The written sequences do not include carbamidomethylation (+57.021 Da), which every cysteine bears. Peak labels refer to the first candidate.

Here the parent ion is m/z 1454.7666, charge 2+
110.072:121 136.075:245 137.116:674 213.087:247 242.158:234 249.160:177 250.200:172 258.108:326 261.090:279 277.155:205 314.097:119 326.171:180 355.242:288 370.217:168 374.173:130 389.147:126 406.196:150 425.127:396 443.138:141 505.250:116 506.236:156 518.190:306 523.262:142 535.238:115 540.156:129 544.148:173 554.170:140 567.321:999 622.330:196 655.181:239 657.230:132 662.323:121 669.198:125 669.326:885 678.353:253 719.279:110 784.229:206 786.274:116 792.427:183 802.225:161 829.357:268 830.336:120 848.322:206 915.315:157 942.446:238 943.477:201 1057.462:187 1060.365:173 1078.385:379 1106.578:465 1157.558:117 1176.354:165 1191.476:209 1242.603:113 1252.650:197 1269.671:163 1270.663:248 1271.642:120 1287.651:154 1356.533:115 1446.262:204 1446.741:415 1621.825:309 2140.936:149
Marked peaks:
  370.22 y3 +TNK(+8)
  669.33 y6 +PSD
  829.36 y7 +C
  942.45 y8 +L
  1057.46 y9 +D
  1621.83 y15
  523.26 b5
  622.33 b6 +V
  792.43 b8 +GL
  137.12 y1-H2O
  1106.58 y21-H2O++
  505.25 b5-H2O
  506.24 b5-NH3
  662.32 b7-NH3
  1157.56 b12-NH3
  1269.67 b13-H2O
  1270.66 b13-NH3
  1446.26 parent-NH3++
  389.15 int DLC
  110.07 imm H
Proposed sequence: QVASHVGLHSASIPGILALDLCPSDTNK(+8)
P(correct): 90%
Theoretical neutral mass: 2907.5004 Da | Precursor mass error: +6.3 ppm | Intensity explained: 35% | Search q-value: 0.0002 | Protein match: Pre-mRNA-processing factor 19 (PRPF19, Q9UMS4) | Protein positions: 209-236 | Species: Homo sapiens | Observed mass: 2907.519 Da | Residues the ladder does not order: Q1-H5, G7-L8, H9-I13, P14-L19, P23-D25, T26-K28

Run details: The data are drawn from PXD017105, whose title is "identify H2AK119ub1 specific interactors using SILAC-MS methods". The analysed material came from Homo sapiens. Experimental condition: strain: HEK293T; material: nuclear extract pull-down; extract: mononucleosome pull-down, in-gel digest; bait: H2AK119ub1 mononucleosome and unmodified H2A mononucleosome mixed. Proteins were subjected to digestion with trypsin. Mass spectrometer Q Exactive, fragmentation HCD.